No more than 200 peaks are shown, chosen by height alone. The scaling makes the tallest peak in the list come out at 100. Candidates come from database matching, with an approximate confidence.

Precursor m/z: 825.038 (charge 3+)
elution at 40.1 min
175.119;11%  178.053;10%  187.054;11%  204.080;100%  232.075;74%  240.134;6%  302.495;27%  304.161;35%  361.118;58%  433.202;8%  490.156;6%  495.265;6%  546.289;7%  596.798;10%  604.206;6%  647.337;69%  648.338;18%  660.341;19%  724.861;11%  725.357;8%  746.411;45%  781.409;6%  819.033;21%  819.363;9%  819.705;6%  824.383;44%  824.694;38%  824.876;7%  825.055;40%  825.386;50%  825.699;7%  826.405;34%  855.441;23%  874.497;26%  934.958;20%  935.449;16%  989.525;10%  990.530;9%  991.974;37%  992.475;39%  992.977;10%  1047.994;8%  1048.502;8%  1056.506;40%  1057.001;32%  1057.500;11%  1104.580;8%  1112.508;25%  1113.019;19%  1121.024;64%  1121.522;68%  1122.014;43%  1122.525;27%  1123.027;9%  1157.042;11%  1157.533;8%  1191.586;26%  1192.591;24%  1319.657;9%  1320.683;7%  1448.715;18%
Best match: C[Carbamidomethyl]AEENC[Carbamidomethyl]FIQ[Deamidated]KSDDKVTLEER at M+1
Chance of being right: 90%
Mods: carbamidomethylation on C1, carbamidomethylation on C6 and deamidation on Q9
Formula: C101H162N28O40S2
Calculated mass: 2471.0945 Da
Backbone bonds with an ion: 16 of 19
Protein's organism: Homo sapiens
Identified fragments:
ion	m/z
y1	175.119
a2	204.080
b2	232.075
y2	304.161
b3	361.118
y3	433.202
b4	490.156
y8 2+	495.265
y4	546.289
b5	604.206
y5	647.337
y5 M+1	648.338
y11 2+	660.341
y12 2+	724.861
y12 2+ M+1	725.357
y6	746.411
y13 2+	781.409
precursor-NH3 3+	819.033
precursor-NH3 3+ M+1	819.363
precursor-NH3 3+ M+2	819.705
y7	874.497
y15 2+	934.958
y8	989.525
y8 M+1	990.530
y16 2+	991.974
y16 2+ M+1	992.475
y16 2+ M+2	992.977
y17-NH3 2+	1047.994
y17-NH3 2+ M+1	1048.502
y17 2+	1056.506
y17 2+ M+1	1057.001
y17 2+ M+2	1057.500
y18-NH3 2+	1112.508
y18-NH3 2+ M+1	1113.019
y18 2+	1121.024
y18 2+ M+1	1121.522
y18 2+ M+2	1122.014
y18 2+ M+3	1122.525
y10	1191.586
y10 M+1	1192.591
y11	1319.657
y12	1448.715

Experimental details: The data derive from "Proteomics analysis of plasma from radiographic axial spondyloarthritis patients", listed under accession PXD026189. The sample material stems from Homo sapiens. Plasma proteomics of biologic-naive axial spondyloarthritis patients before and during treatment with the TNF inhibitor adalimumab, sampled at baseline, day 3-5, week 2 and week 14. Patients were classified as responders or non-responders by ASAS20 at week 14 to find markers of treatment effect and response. The sample: material: depleted plasma; treatment: adalimumab; clinical group: axial spondyloarthritis, non-responder. Digest: trypsin. The instrument used was Q Exactive HF.